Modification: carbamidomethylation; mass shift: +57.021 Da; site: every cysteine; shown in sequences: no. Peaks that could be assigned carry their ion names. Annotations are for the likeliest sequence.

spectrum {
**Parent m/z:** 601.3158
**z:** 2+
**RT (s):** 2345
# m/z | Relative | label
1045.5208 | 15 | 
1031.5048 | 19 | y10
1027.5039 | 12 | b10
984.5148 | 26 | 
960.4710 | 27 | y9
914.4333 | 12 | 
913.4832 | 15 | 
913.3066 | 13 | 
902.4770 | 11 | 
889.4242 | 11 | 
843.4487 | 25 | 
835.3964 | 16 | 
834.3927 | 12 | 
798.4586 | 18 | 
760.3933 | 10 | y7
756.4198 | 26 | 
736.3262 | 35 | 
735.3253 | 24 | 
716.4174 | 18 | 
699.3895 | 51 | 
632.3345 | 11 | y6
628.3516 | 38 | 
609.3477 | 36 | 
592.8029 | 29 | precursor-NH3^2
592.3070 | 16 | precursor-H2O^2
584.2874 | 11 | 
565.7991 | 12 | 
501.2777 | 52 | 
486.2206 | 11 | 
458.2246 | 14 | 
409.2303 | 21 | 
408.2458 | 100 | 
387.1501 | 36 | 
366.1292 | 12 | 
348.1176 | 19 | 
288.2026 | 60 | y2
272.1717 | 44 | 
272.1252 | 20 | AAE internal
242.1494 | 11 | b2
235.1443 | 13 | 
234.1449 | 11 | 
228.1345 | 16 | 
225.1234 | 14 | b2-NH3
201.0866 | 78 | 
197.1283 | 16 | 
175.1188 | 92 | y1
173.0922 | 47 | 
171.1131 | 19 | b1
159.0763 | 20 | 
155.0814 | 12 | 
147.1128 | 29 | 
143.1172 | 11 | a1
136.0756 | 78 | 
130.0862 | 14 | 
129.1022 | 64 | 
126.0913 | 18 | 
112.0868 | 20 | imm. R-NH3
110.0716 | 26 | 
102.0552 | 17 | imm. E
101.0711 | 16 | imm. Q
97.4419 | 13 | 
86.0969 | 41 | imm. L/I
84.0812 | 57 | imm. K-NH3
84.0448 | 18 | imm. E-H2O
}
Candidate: (+42.01)-KAAEQAASDLR, 0.55
Observed mass: 1200.617 Da

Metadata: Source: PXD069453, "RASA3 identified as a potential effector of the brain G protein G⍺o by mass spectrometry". Sample organism: Mus musculus. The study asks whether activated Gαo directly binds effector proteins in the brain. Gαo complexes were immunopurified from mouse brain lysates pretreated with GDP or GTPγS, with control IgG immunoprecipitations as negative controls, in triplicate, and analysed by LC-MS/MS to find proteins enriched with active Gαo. The digesting enzyme was trypsin. Instrument used: Q Exactive Plus. Fragmentation used: HCD.